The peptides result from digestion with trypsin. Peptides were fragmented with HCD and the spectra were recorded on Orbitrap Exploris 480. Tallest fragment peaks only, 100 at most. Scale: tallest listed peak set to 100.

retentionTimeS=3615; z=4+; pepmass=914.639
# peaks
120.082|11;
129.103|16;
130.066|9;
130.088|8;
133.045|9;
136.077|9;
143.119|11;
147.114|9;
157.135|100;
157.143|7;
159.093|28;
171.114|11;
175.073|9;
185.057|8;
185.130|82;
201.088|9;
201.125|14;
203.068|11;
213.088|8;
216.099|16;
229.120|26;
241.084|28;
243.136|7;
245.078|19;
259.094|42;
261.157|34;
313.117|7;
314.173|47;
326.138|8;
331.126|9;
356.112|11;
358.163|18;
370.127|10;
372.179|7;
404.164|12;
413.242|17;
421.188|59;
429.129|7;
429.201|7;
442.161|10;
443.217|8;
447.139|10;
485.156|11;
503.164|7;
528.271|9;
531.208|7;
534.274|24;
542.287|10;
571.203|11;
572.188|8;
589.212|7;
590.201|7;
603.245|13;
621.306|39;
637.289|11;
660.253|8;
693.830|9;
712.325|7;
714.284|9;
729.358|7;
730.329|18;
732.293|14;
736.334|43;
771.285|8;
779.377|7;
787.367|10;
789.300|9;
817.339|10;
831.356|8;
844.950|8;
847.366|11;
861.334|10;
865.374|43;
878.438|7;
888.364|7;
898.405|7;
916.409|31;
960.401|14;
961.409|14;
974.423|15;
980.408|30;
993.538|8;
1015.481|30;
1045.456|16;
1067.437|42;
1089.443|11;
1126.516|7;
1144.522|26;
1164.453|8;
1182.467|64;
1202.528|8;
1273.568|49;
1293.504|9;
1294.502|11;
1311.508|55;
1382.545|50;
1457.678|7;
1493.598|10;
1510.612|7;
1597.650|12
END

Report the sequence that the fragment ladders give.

The precursor ion at m/z 914.639 carries charge 4+, so its neutral mass is 3654.527 Da.

y fragments, read from the C-terminus, starting with one water and one proton (19.018):
y1 147.114: +128.096 = K
y2 261.157: +114.043 = N
y3 421.188: +160.031 = C(+57.02)
y4 534.274: +113.086 = L/I
y5 621.306: +87.032 = S
y6 736.334: +115.028 = D
y7 865.374: +129.040 = E
y8 980.408: +115.034 = D
y9 1067.437: +87.029 = S
y10 1182.467: +115.030 = D
y11 1311.508: +129.041 = E
y12 1382.545: +71.037 = A
y13 1510.612: +128.067 = Q
y14 1597.650: +87.038 = S
Going from the last y ion to the whole peptide (MH+): 2057.88 = a gap that this step does not resolve

b ladder (N-terminus first), start = proton (1.007):
b2 185.130: +184.123 = possibly A + L/I (order not shown)
b3 314.173: +129.043 = E
b4 413.242: +99.069 = V
b5 528.271: +115.029 = D
b7 730.329: +202.058 = possibly A + M, or D + S (order not shown)
b8 916.409: +186.080 = W
b9 1015.481: +99.072 = V
b10 1144.522: +129.041 = E
b11 1273.568: +129.046 = E
b13 1457.678: +184.110 = possibly A + L/I (order not shown)

Given the precursor mass, the b ion at 1457.678 and the y ion at 1597.650 break bonds that are 601.21 apart: a gap that this step does not resolve

So far the sequence reads [184.123]EVD[202.058]WVEE[184.110][601.21]SQAEDSDEDSLC(cam)NK, with masses in place of the unread parts. L = Leu or Ile.

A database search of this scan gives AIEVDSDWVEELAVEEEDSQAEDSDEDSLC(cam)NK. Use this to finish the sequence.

Gap 184.123 -> AI (184.121)
Gap 202.058 -> SD (202.059)
Gap 184.110 -> LA (184.121)
Gap 601.21 -> VEEED (601.223)
Its calculated mass is 3654.516 Da, and the precursor gives 3654.527.

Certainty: very high
Ion assignments: {"147.114": "y1 +K", "261.157": "y2 +N", "421.188": "y3 +C(cam)", "534.274": "y4 +L", "621.306": "y5 +S", "736.334": "y6 +D", "865.374": "y7 +E", "980.408": "y8 +D", "1067.437": "y9 +S", "1182.467": "y10 +D", "1311.508": "y11 +E", "1382.545": "y12 +A", "1510.612": "y13 +Q", "1597.650": "y14 +S", "185.130": "b2 +AI", "314.173": "b3 +E", "413.242": "b4 +V", "528.271": "b5 +D", "730.329": "b7 +SD", "916.409": "b8 +W", "1015.481": "b9 +V", "1144.522": "b10 +E", "1273.568": "b11 +E", "1457.678": "b13 +LA", "129.103": "y1-H2O", "130.088": "y1-NH3", "404.164": "y3-NH3", "847.366": "y7-H2O", "1164.453": "y10-H2O", "1293.504": "y11-H2O", "712.325": "b7-H2O", "898.405": "b8-H2O", "1126.516": "b10-H2O", "157.135": "a2", "143.119": "int AV-CO", "171.114": "int AV", "175.073": "int DS-CO", "185.057": "int DS-H2O", "201.088": "int AE", "201.125": "int SL", "203.068": "int DS", "216.099": "int SQ", "229.120": "int EV", "241.084": "int EE-H2O", "243.136": "int IE", "245.078": "int ED", "259.094": "int EE", "313.117": "int DSQ-H2O", "331.126": "int DSQ", "358.163": "int VEE", "372.179": "int EEL", "429.201": "int AVEE", "443.217": "int EELA", "447.139": "int EDSD", "503.164": "int EEED", "133.045": "Imm-C(cam)", "159.093": "Imm-W", "1294.502": "y11-H2O iso1"}